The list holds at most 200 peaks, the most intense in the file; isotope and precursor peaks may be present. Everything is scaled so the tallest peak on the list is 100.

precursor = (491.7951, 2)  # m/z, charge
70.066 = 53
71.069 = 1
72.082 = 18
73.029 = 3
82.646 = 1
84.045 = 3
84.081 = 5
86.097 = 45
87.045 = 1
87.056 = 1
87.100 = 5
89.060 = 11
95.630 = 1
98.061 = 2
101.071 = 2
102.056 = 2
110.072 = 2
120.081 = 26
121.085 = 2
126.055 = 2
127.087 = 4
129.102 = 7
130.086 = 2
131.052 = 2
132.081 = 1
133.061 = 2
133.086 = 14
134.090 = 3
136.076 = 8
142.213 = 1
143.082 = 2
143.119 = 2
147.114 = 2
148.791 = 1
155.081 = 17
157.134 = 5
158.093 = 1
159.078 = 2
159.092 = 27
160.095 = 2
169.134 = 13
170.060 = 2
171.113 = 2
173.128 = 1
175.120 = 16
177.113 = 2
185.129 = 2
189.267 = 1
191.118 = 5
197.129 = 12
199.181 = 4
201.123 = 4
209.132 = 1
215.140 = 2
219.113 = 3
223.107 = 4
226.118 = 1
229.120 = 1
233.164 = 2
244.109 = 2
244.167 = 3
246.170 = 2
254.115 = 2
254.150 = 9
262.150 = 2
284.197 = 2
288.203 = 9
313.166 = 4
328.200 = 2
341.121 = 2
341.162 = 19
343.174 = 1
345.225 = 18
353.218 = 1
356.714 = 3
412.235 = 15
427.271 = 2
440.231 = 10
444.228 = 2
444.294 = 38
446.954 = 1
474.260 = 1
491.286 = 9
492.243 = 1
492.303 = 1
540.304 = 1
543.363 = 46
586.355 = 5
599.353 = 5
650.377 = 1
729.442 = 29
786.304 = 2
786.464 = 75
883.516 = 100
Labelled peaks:
- y1+ +R, 175.120
- y2+ +L, 288.203
- y3+ +G, 345.225
- y4+ +V, 444.294
- y5+ +V, 543.363
- y6+ +W, 729.442
- y7+ +G, 786.464
- y8+ +P, 883.516
- b2+ +VP, 197.129
- b3+ +G, 254.150
- b4+ +W, 440.231
- y1-NH3+, 158.093
- y3-NH3+, 328.200
- y4-NH3+, 427.271
- y6-NH3++, 356.714
- a2+, 169.134
- a4+, 412.235
- PG-CO internal, 127.087
- GL-CO internal, 143.119
- PG internal, 155.081
- GL internal, 171.113
- GW internal, 244.109
- PGW internal, 341.162
- GWV internal, 343.174
- imm. P, 70.066
- imm. V, 72.082
- imm. L/I, 86.097
- imm. W, 159.092
- imm. P 13C, 71.069
- imm. L/I 13C, 87.100
- imm. W 13C, 160.095
Potential peptides:
#1 VPGWVVGLR (confident)
Mods: none | Molecular formula: C47H75N13O10 | Calculated monoisotopic mass: 981.5760 Da | Mass error: -0.3 ppm | Backbone bonds with an ion: 8 of 8 | Order not shown by the fragments: none

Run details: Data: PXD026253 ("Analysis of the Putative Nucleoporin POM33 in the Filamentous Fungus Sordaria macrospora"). In terms of species, the sample is from Sordaria macrospora. Conditions of this sample: material: mycelium; medium: biomalt maize medium (BMM), liquid; time: 3 days growth; extract: anti-TagRFP-T pulldown, in-gel tryptic digest. Proteins were subjected to digestion with trypsin. Instrument for these spectra: Q Exactive HF. Where isotope peaks gave a fragment's charge, it was converted to its singly charged m/z.